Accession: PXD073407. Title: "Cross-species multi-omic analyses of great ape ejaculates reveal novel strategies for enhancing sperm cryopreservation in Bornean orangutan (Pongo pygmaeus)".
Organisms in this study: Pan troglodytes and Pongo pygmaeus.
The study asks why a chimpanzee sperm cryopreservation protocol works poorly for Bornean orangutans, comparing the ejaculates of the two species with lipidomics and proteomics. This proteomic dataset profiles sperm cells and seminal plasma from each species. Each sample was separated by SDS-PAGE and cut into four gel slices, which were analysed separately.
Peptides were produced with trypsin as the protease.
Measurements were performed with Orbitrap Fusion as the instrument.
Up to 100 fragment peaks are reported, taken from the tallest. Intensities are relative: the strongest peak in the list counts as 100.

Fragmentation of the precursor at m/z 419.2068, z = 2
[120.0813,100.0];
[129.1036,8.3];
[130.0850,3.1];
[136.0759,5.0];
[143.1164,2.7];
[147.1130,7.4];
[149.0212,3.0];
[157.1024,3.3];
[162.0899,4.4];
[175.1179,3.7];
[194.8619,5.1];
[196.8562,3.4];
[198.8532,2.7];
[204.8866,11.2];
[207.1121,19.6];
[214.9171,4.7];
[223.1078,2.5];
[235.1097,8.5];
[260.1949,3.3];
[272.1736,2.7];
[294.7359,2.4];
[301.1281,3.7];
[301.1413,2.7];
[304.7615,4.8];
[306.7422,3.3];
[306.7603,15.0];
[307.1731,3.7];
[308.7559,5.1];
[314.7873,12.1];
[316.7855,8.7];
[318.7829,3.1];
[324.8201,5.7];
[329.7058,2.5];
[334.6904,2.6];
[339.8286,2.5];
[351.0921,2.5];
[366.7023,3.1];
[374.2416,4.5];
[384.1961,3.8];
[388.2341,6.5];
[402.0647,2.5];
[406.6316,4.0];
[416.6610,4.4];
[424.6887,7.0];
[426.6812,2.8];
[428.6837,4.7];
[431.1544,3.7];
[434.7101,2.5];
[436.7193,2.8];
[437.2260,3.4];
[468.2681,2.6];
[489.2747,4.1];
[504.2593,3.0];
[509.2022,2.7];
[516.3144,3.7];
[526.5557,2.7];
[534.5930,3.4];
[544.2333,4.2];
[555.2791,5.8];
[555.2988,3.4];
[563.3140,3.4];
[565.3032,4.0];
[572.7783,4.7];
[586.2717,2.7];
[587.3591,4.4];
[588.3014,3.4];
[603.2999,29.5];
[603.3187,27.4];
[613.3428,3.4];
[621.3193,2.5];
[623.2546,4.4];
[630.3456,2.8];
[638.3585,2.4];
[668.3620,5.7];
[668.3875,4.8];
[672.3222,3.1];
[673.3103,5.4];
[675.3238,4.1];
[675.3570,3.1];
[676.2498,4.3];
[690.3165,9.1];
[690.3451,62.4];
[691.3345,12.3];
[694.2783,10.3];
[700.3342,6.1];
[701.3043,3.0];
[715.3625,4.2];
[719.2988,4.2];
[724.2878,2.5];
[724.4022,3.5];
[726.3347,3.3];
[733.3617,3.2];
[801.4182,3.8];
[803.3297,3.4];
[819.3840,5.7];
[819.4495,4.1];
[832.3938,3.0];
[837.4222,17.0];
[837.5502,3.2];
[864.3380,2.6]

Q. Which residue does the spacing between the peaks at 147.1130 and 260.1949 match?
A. Observed difference: 113.0819. Matching residue: leucine or isoleucine (L/I). Residue mass: 113.0841.

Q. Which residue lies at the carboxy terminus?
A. K (lysine).

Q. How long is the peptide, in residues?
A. Number of residues: 7.

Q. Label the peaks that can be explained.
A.
  120.0813 immonium F
  129.1036 y1-H2O
  130.0850 y1-NH3
  147.1130 y1
  207.1121 a2
  235.1097 b2
  260.1949 y2
  374.2416 y3
  431.1544 int. SNDN
  489.2747 y4
  603.3187 y5
  672.3222 y6-H2O
  673.3103 y6-NH3
  690.3451 y6

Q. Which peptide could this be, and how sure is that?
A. FSNDNIK
Conf.: confident, 99%
Other candidates: -

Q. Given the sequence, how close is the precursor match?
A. The error is -4.5 ppm relative to the theoretical m/z of 419.2087.

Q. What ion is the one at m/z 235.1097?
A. The peak at m/z 235.1097 belongs to b2, i.e. the first 2 residues (FS), charge 1+.

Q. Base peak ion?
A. m/z 120.0813 represents immonium F, namely the immonium ion of phenylalanine.